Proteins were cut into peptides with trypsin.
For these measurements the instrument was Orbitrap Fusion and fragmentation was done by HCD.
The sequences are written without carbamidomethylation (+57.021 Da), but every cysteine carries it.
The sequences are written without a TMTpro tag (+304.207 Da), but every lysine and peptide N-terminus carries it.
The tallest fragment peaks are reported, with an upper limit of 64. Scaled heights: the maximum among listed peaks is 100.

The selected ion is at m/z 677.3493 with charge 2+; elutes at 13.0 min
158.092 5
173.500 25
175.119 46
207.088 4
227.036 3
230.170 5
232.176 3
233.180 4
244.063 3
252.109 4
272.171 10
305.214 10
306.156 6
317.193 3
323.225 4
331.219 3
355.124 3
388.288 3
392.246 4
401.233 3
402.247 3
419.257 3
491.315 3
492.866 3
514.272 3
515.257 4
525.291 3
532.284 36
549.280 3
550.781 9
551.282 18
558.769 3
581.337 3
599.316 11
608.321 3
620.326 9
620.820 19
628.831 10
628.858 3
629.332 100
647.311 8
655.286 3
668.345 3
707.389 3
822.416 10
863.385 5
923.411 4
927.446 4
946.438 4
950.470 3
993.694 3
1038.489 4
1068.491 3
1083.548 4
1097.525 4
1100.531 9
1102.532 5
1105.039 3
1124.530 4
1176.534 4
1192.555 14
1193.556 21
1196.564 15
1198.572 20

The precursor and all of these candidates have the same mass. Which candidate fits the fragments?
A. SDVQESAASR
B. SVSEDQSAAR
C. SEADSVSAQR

B; SVSEDQSAAR. Ion types: b and y; matched: 3 for A, 10 for B and 2 for C.

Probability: 0.99
Interpreted peaks: y1-NH3 = 158.092 | y1 = 175.119 | whole tag = 305.214 | y3 = 317.193 | b1 = 392.246 | b2 = 491.315 | y5-H2O = 514.272 | y5-NH3 = 515.257 | y5 = 532.284 | y6 = 647.311 | prec-H2O^2 = 668.345 | b4 = 707.389 | b5 = 822.416 | y8 = 863.385 | b6 = 950.470